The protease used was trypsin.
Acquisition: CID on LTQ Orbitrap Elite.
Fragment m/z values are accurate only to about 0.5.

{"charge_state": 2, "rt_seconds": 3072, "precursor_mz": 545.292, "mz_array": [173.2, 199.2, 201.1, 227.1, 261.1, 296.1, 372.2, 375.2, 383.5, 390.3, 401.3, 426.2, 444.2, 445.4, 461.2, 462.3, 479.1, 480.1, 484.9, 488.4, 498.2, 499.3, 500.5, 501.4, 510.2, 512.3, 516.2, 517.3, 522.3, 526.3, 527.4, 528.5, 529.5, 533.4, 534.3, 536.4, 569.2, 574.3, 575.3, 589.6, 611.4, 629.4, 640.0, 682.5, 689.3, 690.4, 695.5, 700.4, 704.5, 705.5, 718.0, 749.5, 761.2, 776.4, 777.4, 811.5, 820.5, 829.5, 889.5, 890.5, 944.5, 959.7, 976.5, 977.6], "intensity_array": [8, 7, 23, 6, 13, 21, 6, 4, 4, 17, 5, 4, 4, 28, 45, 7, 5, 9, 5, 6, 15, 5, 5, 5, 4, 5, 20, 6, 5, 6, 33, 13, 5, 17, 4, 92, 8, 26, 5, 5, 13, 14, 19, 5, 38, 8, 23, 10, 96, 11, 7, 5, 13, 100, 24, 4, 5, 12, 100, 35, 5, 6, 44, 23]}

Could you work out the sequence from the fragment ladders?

Given a precursor m/z of 545.292 and a charge of 2+, the neutral mass equals 1088.569 Da.

Series: y; read from: C-terminus; start: water plus a proton (19.018):
y2 261.1: +242.1 = a gap that could be E + L/I, or K/Q + N
y3 390.3: +129.2 = E
y4 461.2: +70.9 = A
y5 574.3: +113.1 = L/I
y6 689.3: +115.0 = D
y7 776.4: +87.1 = S
y8 889.5: +113.1 = L/I
y9 976.5: +87.0 = S
From the end of the y ladder to the whole peptide (MH+): 113.1 = L/I

Reading the b ions from the N-terminus, with a proton (1.007) as the start:
b2 201.1: +200.1 = a gap that could be A + E, or C + P, or L/I + S, or T + V
b4 401.3: +200.2 = a gap that could be A + E, or C + P, or L/I + S, or T + V
b5 516.2: +114.9 = D
b6 629.4: +113.2 = L/I
b7 700.4: +71.0 = A
b8 829.5: +129.1 = E
From the final b ion to the full peptide (MH+, water subtracted): 242.1 = a gap that could be E + L/I, or K/Q + N

These steps get as far as LSLSDLAE<gap 242.1>, leaving the gaps open. Mass does not tell L from I, so L stands for either.

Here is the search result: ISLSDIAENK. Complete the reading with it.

- NK: calculated 242.138, observed 242.1
Its calculated mass is 1088.571 Da, and the precursor gives 1088.569.

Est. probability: 99%
Labelled peaks: 776.4 [y7] | 889.5 [y8] | 536.4 [p-18^2+] | 461.2 [y4] | 976.5 [y9] | 689.3 [y6] | 890.5 [y8 isotope] | 445.4 [y8^2+] | 574.3 [y5] | 777.4 [y7 isotope] | 201.1 [b2] | 977.6 [y9 isotope] | 296.1 [b3-18] | 516.2 [b5] | 390.3 [y3] | 498.2 [b5-18] | 629.4 [b6] | 261.1 [y2] | 611.4 [b6-18] | 829.5 [b8] | 700.4 [b7] | 690.4 [y6 isotope] | 173.2 [a2] | 462.3 [y4 isotope] | 517.3 [b5 isotope] | 372.2 [y3-18] | 499.3 [b5-18 isotope] | 401.3 [b4] | 682.5 [b7-18] | 575.3 [y5 isotope] | 444.2 [y4-17] | 811.5 [b8-18]